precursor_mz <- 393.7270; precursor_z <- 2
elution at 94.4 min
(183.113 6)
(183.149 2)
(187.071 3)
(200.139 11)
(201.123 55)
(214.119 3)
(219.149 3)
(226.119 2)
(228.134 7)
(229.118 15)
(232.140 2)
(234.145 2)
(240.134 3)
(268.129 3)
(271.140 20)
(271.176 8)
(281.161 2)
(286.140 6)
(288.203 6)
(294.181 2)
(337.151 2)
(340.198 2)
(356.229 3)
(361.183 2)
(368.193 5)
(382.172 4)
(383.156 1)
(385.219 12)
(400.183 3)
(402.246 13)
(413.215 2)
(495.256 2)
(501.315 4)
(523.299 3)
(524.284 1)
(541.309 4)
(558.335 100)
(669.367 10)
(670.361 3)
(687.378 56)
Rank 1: VEGVNIR
Match probability: 99%
Modifications: none | Elemental formula: C33H59N11O11 | Theoretical neutral mass: 785.4396 Da | Backbone bonds with an ion: 5 of 6 | Observed mass: 785.439 Da | Termini: one end was not made by the enzyme | Order taken from the database: I6-R7
Peak identities:
y(2) +IR 288.203
y(3) +N 402.246
y(4) +V 501.315
y(5) +G 558.335
y(6) +E 687.378
b(2) +VE 229.118
b(3) +G 286.140
y(2)-NH3 271.176
y(5)-NH3 541.309
y(6)-H2O 669.367
b(3)-H2O 268.129
a(2) 201.123
internal EG 187.071
internal NI-CO 200.139
internal VN 214.119
internal NI 228.134
internal GVN 271.140
internal EGVN 400.183

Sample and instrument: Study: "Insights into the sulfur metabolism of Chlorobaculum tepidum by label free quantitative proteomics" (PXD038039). Species of origin: Chlorobaculum tepidum TLS. Recorded for this sample: material: whole cell lysate; time: 20 hours post incubation. Digestion was done with trypsin. How were the ions fragmented? By HCD.